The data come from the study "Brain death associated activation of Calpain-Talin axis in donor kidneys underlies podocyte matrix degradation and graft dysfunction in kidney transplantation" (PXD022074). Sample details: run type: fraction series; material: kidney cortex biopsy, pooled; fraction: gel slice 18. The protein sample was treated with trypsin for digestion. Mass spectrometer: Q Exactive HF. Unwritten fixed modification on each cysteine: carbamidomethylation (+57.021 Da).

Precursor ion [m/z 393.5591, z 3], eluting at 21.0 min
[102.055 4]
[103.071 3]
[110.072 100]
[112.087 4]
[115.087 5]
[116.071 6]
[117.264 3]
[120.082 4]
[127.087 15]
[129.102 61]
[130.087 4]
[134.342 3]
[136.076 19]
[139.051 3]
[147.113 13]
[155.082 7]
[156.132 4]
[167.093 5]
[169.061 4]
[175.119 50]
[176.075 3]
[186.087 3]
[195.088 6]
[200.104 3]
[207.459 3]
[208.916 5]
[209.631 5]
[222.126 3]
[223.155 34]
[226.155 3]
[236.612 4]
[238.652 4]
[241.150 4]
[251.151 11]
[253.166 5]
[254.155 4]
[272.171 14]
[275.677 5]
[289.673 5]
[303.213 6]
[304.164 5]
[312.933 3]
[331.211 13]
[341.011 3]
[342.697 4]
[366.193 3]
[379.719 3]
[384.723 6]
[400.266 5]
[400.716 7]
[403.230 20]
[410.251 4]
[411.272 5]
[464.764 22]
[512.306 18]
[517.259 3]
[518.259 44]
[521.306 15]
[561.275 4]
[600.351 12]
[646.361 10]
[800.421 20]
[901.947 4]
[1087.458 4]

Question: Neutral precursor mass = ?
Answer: 1177.655 Da [(m/z − 1.00728) × 3].

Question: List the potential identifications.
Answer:
- HIKGPKDVER, probability 0.99

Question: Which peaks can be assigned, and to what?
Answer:
175.119  y1
304.164  y2
403.230  y3
518.259  y4
800.421  y7
400.716  y7^2
464.764  y8^2
521.306  y9^2
251.151  b2
331.211  b6^2
512.306  y9-H2O^2
209.631  b4-H2O^2
379.719  b7-H2O^2
223.155  a2
127.087  int GP-CO
155.082  int GP
226.155  int PK
411.272  int KGPK
102.055  Imm-E
110.072  Imm-H
112.087  Imm-R-NH3

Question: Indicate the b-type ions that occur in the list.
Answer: b2 and b6.

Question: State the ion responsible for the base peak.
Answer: For m/z 110.072, the assignment is Imm-H: the immonium ion of histidine.

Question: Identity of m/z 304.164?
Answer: Peak m/z 304.164 -> y2: the last 2 residues (ER), charge 1+.